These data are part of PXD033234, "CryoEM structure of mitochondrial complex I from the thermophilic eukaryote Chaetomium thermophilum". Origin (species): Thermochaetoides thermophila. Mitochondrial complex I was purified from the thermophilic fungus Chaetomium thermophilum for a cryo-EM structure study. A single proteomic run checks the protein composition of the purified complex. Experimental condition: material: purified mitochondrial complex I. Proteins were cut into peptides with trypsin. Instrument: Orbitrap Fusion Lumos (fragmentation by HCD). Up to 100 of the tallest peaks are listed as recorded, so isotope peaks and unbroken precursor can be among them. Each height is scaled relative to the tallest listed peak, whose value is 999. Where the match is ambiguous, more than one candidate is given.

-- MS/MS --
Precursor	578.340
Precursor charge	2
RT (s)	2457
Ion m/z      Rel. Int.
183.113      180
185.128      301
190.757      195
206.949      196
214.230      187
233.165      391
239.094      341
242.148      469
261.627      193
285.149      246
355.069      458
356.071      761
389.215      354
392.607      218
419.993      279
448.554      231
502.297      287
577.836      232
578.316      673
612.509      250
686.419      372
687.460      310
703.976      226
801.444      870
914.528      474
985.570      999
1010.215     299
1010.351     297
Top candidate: AVALDAILNQK (secure, 99%)
Modified residues: none | Elemental formula: C51H90N14O16 | Calculated mass: 1154.6659 Da | Taxon: Chaetomium thermophilum | Precursor neutral mass: 1154.665 Da | Order taken from the database: A1-V2, A6-I7, N9-K11
Assignments:
| m/z | ion |
|---|---|
| 185.128 | internal AL |
| 242.148 | b3 |
| 389.215 | y3 |
| 502.297 | y4 |
| 686.419 | y6 |
| 801.444 | y7 |
| 914.528 | y8 |
| 985.570 | y9 |